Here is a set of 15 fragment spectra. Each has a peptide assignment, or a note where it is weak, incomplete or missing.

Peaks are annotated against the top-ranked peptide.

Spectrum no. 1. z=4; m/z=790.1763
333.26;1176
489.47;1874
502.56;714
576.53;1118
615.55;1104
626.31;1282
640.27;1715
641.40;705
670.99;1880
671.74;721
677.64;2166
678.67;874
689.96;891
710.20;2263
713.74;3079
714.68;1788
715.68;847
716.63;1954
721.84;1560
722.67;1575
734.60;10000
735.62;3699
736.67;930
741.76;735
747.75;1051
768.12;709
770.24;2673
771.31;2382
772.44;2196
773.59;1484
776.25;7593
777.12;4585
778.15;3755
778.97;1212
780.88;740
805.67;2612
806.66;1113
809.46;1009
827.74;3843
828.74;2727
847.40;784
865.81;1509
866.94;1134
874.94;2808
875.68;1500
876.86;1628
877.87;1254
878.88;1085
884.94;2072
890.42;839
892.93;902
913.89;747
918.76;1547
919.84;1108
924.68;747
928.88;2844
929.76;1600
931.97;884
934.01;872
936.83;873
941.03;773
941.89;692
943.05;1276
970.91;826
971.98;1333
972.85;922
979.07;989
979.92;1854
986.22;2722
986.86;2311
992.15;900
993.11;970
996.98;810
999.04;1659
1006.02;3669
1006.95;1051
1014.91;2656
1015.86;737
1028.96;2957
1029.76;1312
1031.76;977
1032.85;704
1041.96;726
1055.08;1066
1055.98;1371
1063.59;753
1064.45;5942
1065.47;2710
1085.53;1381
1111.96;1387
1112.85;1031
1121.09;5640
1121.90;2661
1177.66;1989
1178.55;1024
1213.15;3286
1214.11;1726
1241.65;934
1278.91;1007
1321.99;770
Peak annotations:
y3 +SVK: 333.26
y5 +GV: 489.47
y6 +S: 576.53
y8 +GT: 734.60
y11 +IIA: 1031.76
y20^2: 996.98
y23^3 +DHG: 768.12
b14^2: 713.74
b16^2 +LD: 827.74
b17^2 +M: 892.93
b19^2 +AT: 979.07
b21^2 +AV: 1064.45
b7-H2O or b13^2: 640.27
y8 13C: 735.62
y11 13C: 1032.85
Top hit: AISSLEGVVDHGLFLDMATAVIIAGTSGVSVK
Certainty: 0.99
Modified residues: none
Intensity explained: 21%
Backbone bonds with an ion: 11 of 31

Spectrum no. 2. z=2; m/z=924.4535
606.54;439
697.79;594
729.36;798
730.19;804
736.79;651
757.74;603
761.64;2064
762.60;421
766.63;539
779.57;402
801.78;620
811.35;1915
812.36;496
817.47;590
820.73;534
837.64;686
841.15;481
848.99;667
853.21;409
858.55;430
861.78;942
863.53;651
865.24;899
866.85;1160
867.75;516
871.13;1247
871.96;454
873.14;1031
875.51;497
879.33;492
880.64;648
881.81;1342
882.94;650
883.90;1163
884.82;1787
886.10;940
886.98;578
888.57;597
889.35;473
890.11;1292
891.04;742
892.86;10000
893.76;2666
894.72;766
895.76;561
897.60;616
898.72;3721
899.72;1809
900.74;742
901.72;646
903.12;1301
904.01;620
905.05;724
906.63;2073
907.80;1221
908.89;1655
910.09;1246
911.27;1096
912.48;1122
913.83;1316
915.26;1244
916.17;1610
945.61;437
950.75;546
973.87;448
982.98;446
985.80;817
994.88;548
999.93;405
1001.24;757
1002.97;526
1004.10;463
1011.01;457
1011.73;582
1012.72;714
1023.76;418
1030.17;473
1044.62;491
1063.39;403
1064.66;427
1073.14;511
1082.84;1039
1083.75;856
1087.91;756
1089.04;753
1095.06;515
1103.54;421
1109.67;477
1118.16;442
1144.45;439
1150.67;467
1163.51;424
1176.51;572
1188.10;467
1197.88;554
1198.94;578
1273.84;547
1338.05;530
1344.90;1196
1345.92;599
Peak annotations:
y7: 761.64
y8 +H: 898.72
y9 +I: 1011.73
y10 +A: 1082.84
y11 +D: 1197.88
y12 +M[Oxidation]: 1344.90
y14^2 +YI: 811.35
b6: 766.63
b7 +A: 837.64
b8 +I: 950.75
b11 +HGE: 1273.84
y8-H2O: 880.64
y7 13C: 762.60
y8 13C: 899.72
y10 13C: 1083.75
y12 13C: 1345.92
Top hit: NLYIM[Oxidation]DAIHGEEASLR
Certainty: 0.99
Modified residues: oxidation on M5
Intensity explained: 20%
Backbone bonds with an ion: 8 of 15

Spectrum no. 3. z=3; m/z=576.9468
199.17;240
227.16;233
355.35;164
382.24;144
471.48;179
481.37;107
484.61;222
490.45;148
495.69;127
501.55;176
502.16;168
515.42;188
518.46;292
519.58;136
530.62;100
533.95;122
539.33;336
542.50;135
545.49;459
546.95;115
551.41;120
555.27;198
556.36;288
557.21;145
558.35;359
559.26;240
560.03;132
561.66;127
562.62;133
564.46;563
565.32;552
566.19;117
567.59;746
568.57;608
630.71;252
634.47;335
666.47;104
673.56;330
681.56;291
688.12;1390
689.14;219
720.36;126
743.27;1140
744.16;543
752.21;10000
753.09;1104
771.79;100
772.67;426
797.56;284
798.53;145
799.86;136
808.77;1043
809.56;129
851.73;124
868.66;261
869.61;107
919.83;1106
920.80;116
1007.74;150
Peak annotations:
y11^2: 688.12
y12^2 +Q: 752.21
y13^2 +I: 808.77
a2: 199.17
b12^2 or y12-NH3^2: 743.27
Top hit: IIQDTDRDFFM[Oxidation]SPK
Certainty: 0.90
Modified residues: oxidation on M11
Intensity explained: 49%
Backbone bonds with an ion: 3 of 13
From protein: ATP-dependent Clp protease proteolytic subunit (SELMODRAFT_57153, D8QXZ9)
Location: 198-211

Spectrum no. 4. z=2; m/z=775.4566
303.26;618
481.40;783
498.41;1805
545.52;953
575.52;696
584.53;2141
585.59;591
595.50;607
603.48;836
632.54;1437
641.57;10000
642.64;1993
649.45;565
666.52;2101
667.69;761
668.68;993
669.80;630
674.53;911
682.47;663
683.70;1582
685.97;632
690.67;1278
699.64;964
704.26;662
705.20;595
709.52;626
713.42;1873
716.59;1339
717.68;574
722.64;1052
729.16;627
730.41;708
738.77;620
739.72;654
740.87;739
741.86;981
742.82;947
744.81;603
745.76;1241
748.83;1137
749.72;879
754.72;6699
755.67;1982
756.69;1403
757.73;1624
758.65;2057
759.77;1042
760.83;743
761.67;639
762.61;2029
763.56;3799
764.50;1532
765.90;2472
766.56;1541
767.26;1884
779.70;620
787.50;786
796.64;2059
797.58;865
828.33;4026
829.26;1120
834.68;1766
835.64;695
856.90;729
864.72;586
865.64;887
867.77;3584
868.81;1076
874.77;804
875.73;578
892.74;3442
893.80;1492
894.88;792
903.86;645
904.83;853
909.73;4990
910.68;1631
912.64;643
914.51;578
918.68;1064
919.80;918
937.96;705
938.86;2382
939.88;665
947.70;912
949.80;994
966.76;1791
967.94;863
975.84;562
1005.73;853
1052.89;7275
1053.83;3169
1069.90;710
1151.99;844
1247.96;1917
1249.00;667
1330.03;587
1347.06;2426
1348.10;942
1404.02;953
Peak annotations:
y3 +VGK: 303.26
y6 +PAL: 584.53
y7 +G: 641.57
y8 +I: 754.72
y9 +I: 867.77
y10 +A: 938.86
y11 +N: 1052.89
y12 +V: 1151.99
y14^2 +NN: 690.67
b5: 498.41
b7 +NA: 683.70
b8 +I: 796.64
b9 +I: 909.73
b10 +G: 966.76
b13 +PAL: 1247.96
b14 +V: 1347.06
b15 +G: 1404.02
b5-NH3: 481.40
b6-NH3: 595.50
b7-NH3: 666.52
b8-NH3: 779.70
b10-NH3: 949.80
b14-NH3: 1330.03
p-H2O^2: 766.56
y6 13C: 585.59
y7 13C: 642.64
b7-NH3 13C: 667.69
y8 13C: 755.67
b8 13C: 797.58
y9 13C: 868.81
b9 13C: 910.68
y10 13C: 939.88
b10 13C: 967.94
y11 13C: 1053.83
b14 13C: 1348.10
Top hit: AVNNVNAIIGPALVGK
Certainty: 0.99
Modified residues: none
Intensity explained: 51%
Backbone bonds with an ion: 11 of 15

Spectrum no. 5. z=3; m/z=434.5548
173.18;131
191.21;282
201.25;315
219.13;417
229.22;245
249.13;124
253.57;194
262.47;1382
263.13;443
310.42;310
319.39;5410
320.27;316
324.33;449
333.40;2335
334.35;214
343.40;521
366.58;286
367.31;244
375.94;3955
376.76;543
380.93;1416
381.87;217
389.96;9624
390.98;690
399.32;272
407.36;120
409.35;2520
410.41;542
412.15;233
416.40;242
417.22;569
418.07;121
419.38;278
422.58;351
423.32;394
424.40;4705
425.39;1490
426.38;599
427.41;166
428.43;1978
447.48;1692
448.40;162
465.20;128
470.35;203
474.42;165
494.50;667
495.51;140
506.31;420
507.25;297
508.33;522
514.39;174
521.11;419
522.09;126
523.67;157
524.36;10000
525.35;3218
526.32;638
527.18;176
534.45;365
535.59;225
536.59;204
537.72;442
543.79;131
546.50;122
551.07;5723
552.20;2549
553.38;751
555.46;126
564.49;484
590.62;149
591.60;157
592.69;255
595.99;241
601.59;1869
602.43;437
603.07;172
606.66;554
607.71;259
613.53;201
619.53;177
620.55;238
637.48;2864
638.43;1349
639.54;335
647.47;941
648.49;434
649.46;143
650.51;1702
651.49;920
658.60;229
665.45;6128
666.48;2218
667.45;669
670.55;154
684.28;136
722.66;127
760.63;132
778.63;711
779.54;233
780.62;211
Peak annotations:
y3 +FSR: 409.35
y4 +D: 524.36
y5 +I: 637.48
y5^2: 319.39
y6^2 +L: 375.94
b6: 665.45
b6^2: 333.40
b7^2 +I: 389.96
b8^2 +D: 447.48
y4-H2O: 506.31
b6-H2O: 647.47
b7-H2O^2: 380.93
y3 13C: 410.41
y4 13C: 525.35
y5 13C: 638.43
b6-H2O 13C: 648.49
b6 13C: 666.48
Top hit: EHDGILIDFSR
Certainty: 0.99
Modified residues: none
Intensity explained: 55%
Backbone bonds with an ion: 4 of 10

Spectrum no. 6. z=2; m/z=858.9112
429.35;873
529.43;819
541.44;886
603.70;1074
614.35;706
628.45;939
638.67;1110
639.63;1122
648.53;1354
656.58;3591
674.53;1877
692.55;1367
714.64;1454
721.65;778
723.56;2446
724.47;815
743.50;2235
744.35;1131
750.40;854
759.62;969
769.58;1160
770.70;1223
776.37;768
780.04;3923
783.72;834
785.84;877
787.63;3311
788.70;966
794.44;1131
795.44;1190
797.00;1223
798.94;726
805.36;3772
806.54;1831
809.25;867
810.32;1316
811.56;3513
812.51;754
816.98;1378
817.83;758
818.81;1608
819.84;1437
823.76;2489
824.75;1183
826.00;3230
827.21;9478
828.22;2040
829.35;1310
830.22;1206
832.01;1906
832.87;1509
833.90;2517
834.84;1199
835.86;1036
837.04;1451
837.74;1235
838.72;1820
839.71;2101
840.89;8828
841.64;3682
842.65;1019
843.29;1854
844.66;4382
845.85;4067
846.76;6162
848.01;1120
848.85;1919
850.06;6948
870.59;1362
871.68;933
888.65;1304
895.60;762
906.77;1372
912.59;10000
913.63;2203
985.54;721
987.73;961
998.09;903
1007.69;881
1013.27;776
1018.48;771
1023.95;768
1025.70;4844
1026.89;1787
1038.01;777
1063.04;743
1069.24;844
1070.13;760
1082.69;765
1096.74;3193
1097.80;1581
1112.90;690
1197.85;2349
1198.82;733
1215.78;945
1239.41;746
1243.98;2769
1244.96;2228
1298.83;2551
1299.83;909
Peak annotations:
y6: 648.53
y7 +Y: 811.56
y8 +T: 912.59
y9 +I: 1025.70
y10 +A: 1096.74
y11 +T: 1197.85
y12 +T: 1298.83
y13^2 +M[Oxidation]: 723.56
y14^2 +I: 780.04
b7: 692.55
y8-NH3: 895.60
y9-H2O: 1007.69
b7-H2O: 674.53
b8-H2O: 787.63
b9-H2O: 888.65
p-H2O^2: 850.06
b8-H2O 13C: 788.70
y7 13C: 812.51
y8 13C: 913.63
y9 13C: 1026.89
y10 13C: 1097.80
y11 13C: 1198.82
y12 13C: 1299.83
Top hit: SAIM[Oxidation]TTAITYDNTGNK
Certainty: 0.99
Modified residues: oxidation on M4
Intensity explained: 31%
Backbone bonds with an ion: 9 of 15

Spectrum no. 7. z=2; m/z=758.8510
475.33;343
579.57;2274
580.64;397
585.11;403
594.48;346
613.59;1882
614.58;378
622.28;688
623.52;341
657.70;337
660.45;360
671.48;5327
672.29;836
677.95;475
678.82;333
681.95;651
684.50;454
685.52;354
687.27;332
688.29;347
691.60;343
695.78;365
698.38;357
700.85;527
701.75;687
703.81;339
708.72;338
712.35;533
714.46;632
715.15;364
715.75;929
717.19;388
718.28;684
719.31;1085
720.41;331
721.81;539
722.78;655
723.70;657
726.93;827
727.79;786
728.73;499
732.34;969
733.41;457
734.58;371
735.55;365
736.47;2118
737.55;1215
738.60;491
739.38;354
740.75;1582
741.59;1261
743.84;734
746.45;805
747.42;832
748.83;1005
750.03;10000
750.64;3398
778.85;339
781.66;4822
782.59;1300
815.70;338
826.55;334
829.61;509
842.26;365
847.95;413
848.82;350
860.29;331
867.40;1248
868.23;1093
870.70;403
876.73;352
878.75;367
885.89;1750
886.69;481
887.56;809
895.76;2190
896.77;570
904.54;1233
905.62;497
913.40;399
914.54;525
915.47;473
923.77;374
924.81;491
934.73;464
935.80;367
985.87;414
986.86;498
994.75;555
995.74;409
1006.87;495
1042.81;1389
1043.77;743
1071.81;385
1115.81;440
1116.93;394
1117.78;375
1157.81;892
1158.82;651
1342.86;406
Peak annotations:
y5: 613.59
y6 +A: 684.50
y7 +P: 781.66
y8 +N: 895.76
y9 +F: 1042.81
b4: 475.33
b6 +FN: 736.47
b8 +PA: 904.54
b12: 1342.86
b6-NH3: 719.31
b8-NH3: 887.56
a5: 594.48
p-H2O^2: 750.03
y5 13C: 614.58
b6-NH3 13C: 720.41
b6 13C: 737.55
y7 13C: 782.59
y8 13C: 896.77
b8 13C: 905.62
y9 13C: 1043.77
Top hit: DDDEFNPAPELVR
Certainty: 0.99
Modified residues: none
Intensity explained: 37%
Backbone bonds with an ion: 6 of 12
From protein: Alpha-1,4 glucan phosphorylase (PHS1, D8SZZ5)
Location: 441-453

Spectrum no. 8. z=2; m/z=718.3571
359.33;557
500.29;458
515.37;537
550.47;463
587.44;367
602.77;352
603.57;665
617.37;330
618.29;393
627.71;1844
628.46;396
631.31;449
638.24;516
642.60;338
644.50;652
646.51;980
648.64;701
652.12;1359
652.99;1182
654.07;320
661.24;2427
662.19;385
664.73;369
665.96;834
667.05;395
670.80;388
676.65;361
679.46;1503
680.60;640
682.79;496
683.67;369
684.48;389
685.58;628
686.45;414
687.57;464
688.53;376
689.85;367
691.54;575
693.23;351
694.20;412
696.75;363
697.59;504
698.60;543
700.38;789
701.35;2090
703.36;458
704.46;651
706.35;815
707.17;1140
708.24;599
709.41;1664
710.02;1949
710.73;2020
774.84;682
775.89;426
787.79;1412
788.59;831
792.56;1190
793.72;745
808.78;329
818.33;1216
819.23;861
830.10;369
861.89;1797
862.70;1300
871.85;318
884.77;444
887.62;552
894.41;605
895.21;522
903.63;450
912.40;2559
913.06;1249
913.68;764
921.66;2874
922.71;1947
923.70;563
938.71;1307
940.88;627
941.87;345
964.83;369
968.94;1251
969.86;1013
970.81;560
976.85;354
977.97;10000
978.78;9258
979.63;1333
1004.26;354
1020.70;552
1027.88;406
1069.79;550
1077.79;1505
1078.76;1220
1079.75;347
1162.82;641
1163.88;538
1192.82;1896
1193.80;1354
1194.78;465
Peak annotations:
y4: 550.47
y5 +E: 679.46
y6 +L: 792.56
y7 +E: 921.66
y8 +V: 1020.70
y9 +G: 1077.79
y10 +D: 1192.82
y11^2 +K: 661.24
b3 +DKD: 359.33
b5 +GV: 515.37
b6 +E: 644.50
b10: 1162.82
y7-H2O: 903.63
p-H2O^2: 709.41
y5 13C: 680.60
y6 13C: 793.72
y7 13C: 922.71
y9 13C: 1078.76
b10 13C: 1163.88
y10 13C: 1193.80
Top hit: DKDGVELEFEVR
Certainty: 0.99
Modified residues: none
Intensity explained: 24%
Backbone bonds with an ion: 9 of 11
From protein: FAD-binding domain-containing protein (SELMODRAFT_445903, D8SM72)
Location: 135-146

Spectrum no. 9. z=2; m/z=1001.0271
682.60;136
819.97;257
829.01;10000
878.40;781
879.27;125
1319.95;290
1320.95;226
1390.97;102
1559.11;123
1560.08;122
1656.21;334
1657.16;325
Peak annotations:
y11: 1319.95
y12 +A: 1390.97
y14 +PA: 1559.11
y15 +P: 1656.21
y16^2 +V: 878.40
b7: 682.60
y11 13C: 1320.95
y14 13C: 1560.08
y15 13C: 1657.16
Top hit: VFVPPAAGTTDWLWELAK
Certainty: 0.90
Modified residues: none
Intensity explained: 19%
Backbone bonds with an ion: 5 of 17

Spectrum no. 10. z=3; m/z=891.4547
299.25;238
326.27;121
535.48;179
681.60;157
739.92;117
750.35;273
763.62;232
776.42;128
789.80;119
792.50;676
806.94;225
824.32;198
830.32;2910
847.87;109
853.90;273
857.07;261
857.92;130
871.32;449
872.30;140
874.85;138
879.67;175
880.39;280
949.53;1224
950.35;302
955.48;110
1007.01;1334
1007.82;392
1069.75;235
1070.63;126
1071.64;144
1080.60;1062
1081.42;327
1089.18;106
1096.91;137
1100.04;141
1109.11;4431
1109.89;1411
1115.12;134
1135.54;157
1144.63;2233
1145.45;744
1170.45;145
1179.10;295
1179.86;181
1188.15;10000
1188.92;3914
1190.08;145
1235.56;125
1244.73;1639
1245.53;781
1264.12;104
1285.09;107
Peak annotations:
y6: 763.62
y15^2: 871.32
y18^2 +DGV: 1007.01
b3 +NAI: 299.25
b21^2: 1069.75
Top hit: NAISAGFDGVEIHGAHGYLIDQFLK
Certainty: 0.90
Modified residues: none
Intensity explained: 6%
Backbone bonds with an ion: 5 of 24

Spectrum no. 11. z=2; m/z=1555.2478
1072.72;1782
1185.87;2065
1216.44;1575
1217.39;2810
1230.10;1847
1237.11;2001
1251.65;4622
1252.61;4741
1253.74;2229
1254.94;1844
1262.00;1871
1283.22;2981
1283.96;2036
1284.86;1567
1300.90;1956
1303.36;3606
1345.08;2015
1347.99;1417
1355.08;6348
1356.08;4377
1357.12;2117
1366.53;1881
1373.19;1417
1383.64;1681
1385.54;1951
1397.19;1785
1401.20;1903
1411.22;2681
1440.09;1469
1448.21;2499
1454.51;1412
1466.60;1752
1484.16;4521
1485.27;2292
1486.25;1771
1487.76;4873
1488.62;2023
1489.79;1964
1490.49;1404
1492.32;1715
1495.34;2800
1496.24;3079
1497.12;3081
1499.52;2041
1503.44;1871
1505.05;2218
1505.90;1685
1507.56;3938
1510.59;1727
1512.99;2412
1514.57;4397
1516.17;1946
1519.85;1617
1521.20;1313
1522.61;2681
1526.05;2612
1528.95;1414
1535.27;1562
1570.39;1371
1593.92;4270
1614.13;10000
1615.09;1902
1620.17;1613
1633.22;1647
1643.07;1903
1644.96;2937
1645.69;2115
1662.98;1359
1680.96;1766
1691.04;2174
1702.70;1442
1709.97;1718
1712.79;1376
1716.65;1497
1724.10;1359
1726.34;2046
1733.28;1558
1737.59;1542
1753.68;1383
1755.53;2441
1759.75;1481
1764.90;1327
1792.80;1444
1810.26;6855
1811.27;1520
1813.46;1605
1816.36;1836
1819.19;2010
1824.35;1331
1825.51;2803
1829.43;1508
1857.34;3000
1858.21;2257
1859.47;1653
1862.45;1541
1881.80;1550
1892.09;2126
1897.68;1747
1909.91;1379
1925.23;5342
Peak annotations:
y14: 1614.13
y16 +PV: 1810.26
y17 +D: 1925.23
b11: 1185.87
b12 +D: 1300.90
b14 +PV: 1497.12
b15 +P: 1593.92
y14 13C: 1615.09
y16 13C: 1811.27
Top hit: LWAVIADEMGVDPVPFDGESFNLESLMK
Certainty: 0.60

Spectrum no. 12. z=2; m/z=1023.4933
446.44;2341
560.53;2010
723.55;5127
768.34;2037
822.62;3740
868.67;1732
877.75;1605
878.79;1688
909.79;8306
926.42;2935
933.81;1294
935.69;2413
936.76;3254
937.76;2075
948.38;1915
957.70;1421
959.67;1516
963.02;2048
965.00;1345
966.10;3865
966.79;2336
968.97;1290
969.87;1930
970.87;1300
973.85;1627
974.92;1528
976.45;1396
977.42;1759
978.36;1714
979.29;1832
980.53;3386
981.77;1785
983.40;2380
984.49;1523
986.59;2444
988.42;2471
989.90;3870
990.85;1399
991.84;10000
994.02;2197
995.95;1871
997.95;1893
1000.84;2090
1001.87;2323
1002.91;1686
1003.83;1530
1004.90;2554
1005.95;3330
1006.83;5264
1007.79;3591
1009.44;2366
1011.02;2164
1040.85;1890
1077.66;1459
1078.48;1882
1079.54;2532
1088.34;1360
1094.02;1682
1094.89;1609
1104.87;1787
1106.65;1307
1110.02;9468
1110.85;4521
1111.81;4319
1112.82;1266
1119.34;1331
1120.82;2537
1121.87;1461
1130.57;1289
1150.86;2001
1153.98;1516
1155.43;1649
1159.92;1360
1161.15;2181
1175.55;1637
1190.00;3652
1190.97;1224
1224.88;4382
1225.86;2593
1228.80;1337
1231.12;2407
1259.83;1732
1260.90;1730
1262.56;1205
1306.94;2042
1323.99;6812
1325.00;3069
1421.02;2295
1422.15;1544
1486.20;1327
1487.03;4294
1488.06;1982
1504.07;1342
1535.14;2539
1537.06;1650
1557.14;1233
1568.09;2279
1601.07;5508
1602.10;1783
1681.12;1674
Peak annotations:
y4: 446.44
y5 +N: 560.53
y7 +VY: 822.62
y8 +L: 935.69
y9 +A: 1006.83
y10 +N: 1120.82
y11 +W: 1306.94
y12 +N: 1421.02
y13 +M[Oxidation]: 1568.09
y14 +L: 1681.12
y15^2 +H: 909.79
b8: 1040.85
b10 +AL: 1224.88
b11 +V: 1323.99
b12 +Y: 1487.03
b13 +N: 1601.07
y6 or b6-NH3: 723.55
y9 13C: 1007.79
y10 13C: 1121.87
b10 13C: 1225.86
b11 13C: 1325.00
y12 13C: 1422.15
b12 13C: 1488.06
b13 13C: 1602.10
Top hit: DLHLM[Oxidation]NWNALVYNPDSK
Certainty: 0.99
Modified residues: oxidation on M5
Intensity explained: 32%
Backbone bonds with an ion: 12 of 16

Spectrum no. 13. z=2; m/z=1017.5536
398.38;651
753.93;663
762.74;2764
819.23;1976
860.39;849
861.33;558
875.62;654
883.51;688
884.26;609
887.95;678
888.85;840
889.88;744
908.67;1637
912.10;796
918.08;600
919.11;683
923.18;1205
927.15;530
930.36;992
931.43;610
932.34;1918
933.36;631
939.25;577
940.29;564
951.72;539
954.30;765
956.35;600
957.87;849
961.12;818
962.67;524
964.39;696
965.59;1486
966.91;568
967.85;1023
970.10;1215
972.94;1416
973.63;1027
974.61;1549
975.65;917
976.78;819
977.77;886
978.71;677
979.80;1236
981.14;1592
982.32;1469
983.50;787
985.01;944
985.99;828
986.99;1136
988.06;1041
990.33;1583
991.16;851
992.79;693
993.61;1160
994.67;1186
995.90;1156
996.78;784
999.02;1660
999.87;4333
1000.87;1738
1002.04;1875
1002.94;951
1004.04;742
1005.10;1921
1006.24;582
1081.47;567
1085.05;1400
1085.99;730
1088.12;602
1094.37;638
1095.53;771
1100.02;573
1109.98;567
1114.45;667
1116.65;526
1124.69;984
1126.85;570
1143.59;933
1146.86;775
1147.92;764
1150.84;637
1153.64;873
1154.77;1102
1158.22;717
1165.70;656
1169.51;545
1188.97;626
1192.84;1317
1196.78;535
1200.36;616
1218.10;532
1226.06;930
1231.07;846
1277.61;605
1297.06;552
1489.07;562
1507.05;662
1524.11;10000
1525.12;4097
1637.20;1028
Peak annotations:
y7: 908.67
y9 +TD: 1124.69
y13: 1524.11
y13^2: 762.74
y14^2 +L: 819.23
y15^2 +L: 875.62
y16^2 +L: 932.34
b4: 398.38
b10-H2O: 993.61
b10-NH3: 994.67
y13 13C: 1525.12
Top hit: NGLLLPNSTTDQELLHIR
Certainty: 0.90
Modified residues: none
Intensity explained: 25%
Backbone bonds with an ion: 6 of 17
From protein: Eukaryotic translation initiation factor 6 (EIF6, D8T0Y2)
Location: 68-85

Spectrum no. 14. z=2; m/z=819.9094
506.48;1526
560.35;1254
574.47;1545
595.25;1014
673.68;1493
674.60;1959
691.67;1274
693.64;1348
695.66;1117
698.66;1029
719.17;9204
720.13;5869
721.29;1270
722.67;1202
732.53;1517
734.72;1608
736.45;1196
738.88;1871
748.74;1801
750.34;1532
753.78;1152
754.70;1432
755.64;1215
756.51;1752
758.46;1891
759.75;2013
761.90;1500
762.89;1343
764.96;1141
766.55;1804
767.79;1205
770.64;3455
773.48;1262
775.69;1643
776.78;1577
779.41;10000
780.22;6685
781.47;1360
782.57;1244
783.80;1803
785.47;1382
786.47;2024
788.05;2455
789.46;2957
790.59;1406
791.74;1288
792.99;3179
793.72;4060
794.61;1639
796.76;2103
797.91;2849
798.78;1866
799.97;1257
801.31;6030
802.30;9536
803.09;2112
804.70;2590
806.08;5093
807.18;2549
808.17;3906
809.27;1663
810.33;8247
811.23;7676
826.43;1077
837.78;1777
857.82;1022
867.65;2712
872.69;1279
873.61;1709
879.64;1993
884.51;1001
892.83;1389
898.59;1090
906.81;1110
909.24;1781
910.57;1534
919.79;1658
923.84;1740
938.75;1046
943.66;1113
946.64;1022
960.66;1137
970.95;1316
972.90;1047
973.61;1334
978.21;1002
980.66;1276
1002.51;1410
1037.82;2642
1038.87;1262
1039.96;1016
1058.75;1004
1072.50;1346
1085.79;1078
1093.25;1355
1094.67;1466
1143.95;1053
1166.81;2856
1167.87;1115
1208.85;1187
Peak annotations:
y7: 867.65
y8 +I: 980.66
y9 +G: 1037.82
y10 +E: 1166.81
a6: 574.47
y9 13C: 1038.87
y10 13C: 1167.87
Top hit: SIGSQEGISFHFTTK
Certainty: 0.90
Modified residues: none
Intensity explained: 6%
Backbone bonds with an ion: 4 of 14
From protein: 3-isopropylmalate dehydrogenase (SELMODRAFT_111515, D8S8Y1)
Location: 63-77

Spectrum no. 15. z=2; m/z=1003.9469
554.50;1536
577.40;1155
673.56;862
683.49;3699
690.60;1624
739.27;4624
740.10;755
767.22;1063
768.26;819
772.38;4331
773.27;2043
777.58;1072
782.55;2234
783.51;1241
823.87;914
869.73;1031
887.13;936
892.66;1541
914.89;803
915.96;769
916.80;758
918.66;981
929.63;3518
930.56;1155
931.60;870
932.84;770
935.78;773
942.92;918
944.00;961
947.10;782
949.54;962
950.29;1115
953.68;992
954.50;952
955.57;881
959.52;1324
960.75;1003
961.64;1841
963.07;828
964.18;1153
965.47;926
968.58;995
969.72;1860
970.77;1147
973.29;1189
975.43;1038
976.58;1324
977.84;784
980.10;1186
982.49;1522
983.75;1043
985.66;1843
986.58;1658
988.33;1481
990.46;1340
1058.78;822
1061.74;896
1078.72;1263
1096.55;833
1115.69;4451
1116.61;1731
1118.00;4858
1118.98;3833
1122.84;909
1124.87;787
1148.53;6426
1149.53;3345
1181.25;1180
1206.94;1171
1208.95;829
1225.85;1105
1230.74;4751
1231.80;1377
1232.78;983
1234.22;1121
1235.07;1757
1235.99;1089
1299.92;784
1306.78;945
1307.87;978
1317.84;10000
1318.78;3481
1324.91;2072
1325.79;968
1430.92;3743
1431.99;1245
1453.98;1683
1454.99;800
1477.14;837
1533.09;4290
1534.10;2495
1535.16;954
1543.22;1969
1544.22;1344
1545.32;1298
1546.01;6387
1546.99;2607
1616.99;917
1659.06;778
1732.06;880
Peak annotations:
y4: 554.50
y5 +E: 683.49
y6 +V: 782.55
y7 +F: 929.63
y8 +E: 1058.78
y9 +G: 1115.69
y10 +D: 1230.74
y11 +S: 1317.84
y12 +L: 1430.92
y13 +D: 1546.01
y14 +I: 1659.06
y15^2 +N: 887.13
b5: 577.40
b6 +L: 690.60
b7 +S: 777.58
b8 +D: 892.66
b9 +G: 949.54
b10 +E: 1078.72
b11 +F: 1225.85
b12 +V: 1324.91
b13 +E: 1453.98
b14 +Y: 1616.99
b15 +D: 1732.06
y11-H2O: 1299.92
b6-NH3: 673.56
b12-H2O: 1306.78
y6 13C: 783.51
y7 13C: 930.56
y9 13C: 1116.61
y10 13C: 1231.80
y11 13C: 1318.78
b12 13C: 1325.79
y12 13C: 1431.99
b13 13C: 1454.99
y13 13C: 1546.99
Top hit: FSNIDLSDGEFVEYDEK
Certainty: 0.99
Modified residues: none
Intensity explained: 43%
Backbone bonds with an ion: 14 of 16

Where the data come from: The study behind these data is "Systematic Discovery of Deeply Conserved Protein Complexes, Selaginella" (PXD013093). The sample material stems from Selaginella moellendorffii. Proteins were cut into peptides with trypsin. Mass spectrometer: Orbitrap Fusion Lumos. Fragments were measured at unit resolution, so match them within 0.5 m/z.